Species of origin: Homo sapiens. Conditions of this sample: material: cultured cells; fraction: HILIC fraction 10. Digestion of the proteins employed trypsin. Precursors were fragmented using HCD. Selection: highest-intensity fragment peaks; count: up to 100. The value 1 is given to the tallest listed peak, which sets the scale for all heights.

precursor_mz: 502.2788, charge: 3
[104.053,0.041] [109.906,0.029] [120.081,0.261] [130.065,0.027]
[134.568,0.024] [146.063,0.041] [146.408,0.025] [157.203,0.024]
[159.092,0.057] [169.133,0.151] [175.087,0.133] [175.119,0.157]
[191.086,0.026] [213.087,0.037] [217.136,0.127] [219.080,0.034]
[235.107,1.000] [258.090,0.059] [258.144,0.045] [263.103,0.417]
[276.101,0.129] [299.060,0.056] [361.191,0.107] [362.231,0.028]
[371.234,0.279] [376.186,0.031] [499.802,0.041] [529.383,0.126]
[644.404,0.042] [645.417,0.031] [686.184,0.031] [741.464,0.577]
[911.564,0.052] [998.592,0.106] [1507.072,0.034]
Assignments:
104.053: M immonium
120.081: F immonium
175.119: y1
191.086: int(MS-CO)
213.087: int(PD)
219.080: int(MS)
235.107: a2
258.090: int(MSG-H2O)
258.144: int(SGL)
263.103: b2
276.101: int(MSG)
362.231: y6-H2O(2+)
371.234: y6(2+)
376.186: b3
499.802: y9(2+)
529.383: y4
644.404: y5
741.464: y6
911.564: y8
998.592: y9
Top hit: DFLMSGLPDLLKR
Conf.: 0.99
Close rivals: n/a
Modified residues: none
Molecular formula: C68H113N17O19S
Calculated mass: 1503.8119 Da
Mass error: +1.7 ppm
Matched intensity: 80%
Taxon: Homo sapiens
Measured neutral mass: 1503.815 Da